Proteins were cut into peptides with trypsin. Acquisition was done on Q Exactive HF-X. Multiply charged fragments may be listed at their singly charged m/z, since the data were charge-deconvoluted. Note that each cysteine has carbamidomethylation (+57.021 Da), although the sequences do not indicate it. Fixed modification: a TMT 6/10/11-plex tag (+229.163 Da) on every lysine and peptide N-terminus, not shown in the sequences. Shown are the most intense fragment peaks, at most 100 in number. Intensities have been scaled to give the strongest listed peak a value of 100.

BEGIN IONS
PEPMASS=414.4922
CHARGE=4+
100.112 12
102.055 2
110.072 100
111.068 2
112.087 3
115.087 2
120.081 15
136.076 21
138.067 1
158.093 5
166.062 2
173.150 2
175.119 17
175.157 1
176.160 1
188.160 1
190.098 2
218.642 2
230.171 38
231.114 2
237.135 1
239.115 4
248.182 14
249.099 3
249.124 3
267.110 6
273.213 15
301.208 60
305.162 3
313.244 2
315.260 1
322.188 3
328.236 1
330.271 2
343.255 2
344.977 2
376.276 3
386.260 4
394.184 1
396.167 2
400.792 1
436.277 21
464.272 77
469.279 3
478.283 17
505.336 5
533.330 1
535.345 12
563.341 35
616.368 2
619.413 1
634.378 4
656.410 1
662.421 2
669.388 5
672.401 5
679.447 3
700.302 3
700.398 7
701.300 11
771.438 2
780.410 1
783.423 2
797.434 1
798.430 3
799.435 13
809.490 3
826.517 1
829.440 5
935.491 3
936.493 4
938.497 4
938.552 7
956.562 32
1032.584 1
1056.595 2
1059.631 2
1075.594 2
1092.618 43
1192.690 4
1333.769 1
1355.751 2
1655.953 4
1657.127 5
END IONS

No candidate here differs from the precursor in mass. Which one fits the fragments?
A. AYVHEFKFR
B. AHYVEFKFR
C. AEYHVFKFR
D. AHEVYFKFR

Select A (AYVHEFKFR). Ion matches (b and y): 12 for A, 9 for B, 7 for C and 7 for D.

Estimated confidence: 99%
Peak labels: {"102.055": "imm(E)", "110.072": "imm(H)", "112.087": "imm(R-17)", "120.081": "imm(F)", "136.076": "imm(Y)", "158.093": "y1-17", "175.119": "y1", "230.171": "intact tag", "237.135": "internal-VH", "239.115": "internal-HE-28", "249.099": "internal-HE-18", "267.110": "internal-HE", "273.213": "a1", "301.208": "b1", "305.162": "y2-17", "322.188": "y2", "436.277": "a2", "464.272": "b2", "469.279": "y5-18(2+)", "478.283": "y5(2+)", "505.336": "internal-FK", "535.345": "a3", "563.341": "b3", "616.368": "internal-EFK-18", "634.378": "internal-EFK", "662.421": "y3-17", "672.401": "a4", "679.447": "y3", "700.398": "b4", "771.438": "internal-HEFK", "809.490": "y4-17", "826.517": "y4", "829.440": "b5", "1075.594": "y6-17", "1092.618": "y6", "1333.769": "b7"}